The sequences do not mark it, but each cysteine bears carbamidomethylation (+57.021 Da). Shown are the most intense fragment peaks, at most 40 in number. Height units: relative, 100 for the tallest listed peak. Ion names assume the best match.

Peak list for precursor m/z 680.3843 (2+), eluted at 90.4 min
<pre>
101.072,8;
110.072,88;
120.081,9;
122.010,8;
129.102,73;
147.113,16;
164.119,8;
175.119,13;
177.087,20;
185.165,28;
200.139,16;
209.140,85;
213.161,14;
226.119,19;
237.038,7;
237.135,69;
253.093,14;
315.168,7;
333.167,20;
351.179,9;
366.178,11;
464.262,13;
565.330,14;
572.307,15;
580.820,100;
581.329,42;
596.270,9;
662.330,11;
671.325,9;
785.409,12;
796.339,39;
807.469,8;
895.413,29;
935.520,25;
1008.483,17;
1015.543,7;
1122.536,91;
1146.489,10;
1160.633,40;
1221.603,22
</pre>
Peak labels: y1 +K = 147.113, y5 = 565.330, y7 +EI = 807.469, y8 +Q = 935.520, y10 +PQ = 1160.633, y10(2+) = 580.820, b2 +AK = 200.139, y1-H2O = 129.102, y10-NH3(2+) = 572.307, b6-NH3(2+) = 333.167, immonium Q = 101.072, immonium F = 120.081
Plausible peptides: {"AKPQQEIAFSLK": 0.90}
Molecular formula: C62H102N16O18
Theoretical neutral mass: 1358.7558 Da
Mass error: -1.3 ppm
Matched intensity: 33%
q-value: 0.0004
Protein match: Metadherin (MTDH, A0A8V0YA02)
Species: Gallus gallus
Neutral mass: 1358.754 Da

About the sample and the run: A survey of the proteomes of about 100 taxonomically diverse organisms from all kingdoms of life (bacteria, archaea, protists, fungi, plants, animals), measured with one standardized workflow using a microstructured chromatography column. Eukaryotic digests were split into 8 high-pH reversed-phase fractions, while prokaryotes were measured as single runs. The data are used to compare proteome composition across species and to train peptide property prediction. Conditions of this sample: organism: Gallus gallus; fraction: high-pH fraction 7. Digestion enzyme: trypsin. Precursors were fragmented using HCD; instrument: Q Exactive.